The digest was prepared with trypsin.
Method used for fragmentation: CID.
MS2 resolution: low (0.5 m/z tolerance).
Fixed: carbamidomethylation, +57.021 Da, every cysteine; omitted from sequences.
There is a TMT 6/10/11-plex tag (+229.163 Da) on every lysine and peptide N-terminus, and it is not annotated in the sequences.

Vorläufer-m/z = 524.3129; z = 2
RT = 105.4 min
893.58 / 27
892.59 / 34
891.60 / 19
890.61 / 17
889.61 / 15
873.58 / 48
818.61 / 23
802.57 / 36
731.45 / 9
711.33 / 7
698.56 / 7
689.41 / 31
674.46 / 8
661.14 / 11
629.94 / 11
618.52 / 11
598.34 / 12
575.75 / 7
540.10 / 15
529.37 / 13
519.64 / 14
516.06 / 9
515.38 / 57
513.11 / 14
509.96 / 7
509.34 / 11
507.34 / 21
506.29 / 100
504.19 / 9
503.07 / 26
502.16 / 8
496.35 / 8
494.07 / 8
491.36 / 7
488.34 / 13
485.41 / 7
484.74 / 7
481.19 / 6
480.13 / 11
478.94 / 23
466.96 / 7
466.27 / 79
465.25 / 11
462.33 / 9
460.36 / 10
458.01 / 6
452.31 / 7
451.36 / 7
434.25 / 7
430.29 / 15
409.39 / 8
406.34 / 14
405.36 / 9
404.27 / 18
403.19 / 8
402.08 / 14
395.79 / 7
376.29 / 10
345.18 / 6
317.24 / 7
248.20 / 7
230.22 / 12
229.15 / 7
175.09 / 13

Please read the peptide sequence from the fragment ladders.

The 2+ precursor ion, m/z 524.3129, has neutral mass 1046.611 Da.

Reading the b ions from the N-terminus, with a proton (1.007) as the start:
b1 317.24: +316.23 = S with the terminal +229.16
b2 430.29: +113.05 = L/I
b3 529.37: +99.08 = V
b4 689.41: +160.04 = C(+57.02)
b5 802.57: +113.16 = L/I
b6 873.58: +71.01 = A
How far from the last b ion to MH+ minus water? 156.03 = R

With a calculated mass of 1046.611 Da, SLVCLAR is the matched peptide. Caveat: nothing in these steps tells L from I.

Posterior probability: 0.99
Peaks accounted for:
mz,ion
175.09,y1
229.15,y2-NH3
317.24,b1
430.29,b2
515.38,prec-H2O 2+
529.37,b3
689.41,b4
731.45,y6
802.57,b5
873.58,b6